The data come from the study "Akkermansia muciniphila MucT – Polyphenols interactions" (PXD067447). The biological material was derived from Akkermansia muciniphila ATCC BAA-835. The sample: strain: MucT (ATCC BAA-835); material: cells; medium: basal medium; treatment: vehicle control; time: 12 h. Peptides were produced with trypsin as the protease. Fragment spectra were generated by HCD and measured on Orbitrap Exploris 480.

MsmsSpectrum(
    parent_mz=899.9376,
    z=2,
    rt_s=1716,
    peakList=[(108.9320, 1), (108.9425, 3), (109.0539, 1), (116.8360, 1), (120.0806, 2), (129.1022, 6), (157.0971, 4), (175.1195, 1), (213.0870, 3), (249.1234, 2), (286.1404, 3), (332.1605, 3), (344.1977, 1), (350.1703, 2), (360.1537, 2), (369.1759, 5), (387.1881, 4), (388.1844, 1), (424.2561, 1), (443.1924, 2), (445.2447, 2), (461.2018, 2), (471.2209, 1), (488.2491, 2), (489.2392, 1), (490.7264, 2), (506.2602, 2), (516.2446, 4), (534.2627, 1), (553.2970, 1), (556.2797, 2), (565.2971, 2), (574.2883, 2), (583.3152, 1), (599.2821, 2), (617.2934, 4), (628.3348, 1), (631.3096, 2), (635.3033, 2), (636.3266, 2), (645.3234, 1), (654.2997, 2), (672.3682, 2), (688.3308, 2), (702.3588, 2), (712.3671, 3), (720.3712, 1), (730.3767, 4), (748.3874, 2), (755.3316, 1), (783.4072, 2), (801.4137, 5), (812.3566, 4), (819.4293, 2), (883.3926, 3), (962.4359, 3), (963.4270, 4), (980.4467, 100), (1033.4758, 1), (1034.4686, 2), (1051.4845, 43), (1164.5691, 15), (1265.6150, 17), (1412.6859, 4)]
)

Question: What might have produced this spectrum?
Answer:
- GVETFTLAPAGTSSSMSR (prob. 99%)

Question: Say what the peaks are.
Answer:
120.0806: Imm-F
129.1022: a2
157.0971: b2
175.1195: y1
249.1234: TF internal
286.1404: b3
332.1605: TFT-H2O internal
350.1703: TFT internal
369.1759: b4-H2O
387.1881: b4
490.7264: y10²⁺
516.2446: b5-H2O
617.2934: b6-H2O
635.3033: b6
730.3767: b7-H2O
748.3874: b7
755.3316: y7
801.4137: b8-H2O
812.3566: y8
819.4293: b8
883.3926: y9
962.4359: y10-H2O
963.4270: y10-NH3
980.4467: y10
1033.4758: y11-H2O
1051.4845: y11
1164.5691: y12
1265.6150: y13
1412.6859: y14

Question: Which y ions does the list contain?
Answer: y1, y7, y8, y9, y10, y11, y12, y13 and y14.

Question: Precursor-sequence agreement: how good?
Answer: Expected m/z 899.9356; deviation +2.2 ppm.

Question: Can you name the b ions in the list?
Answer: b2, b3, b4, b6, b7 and b8.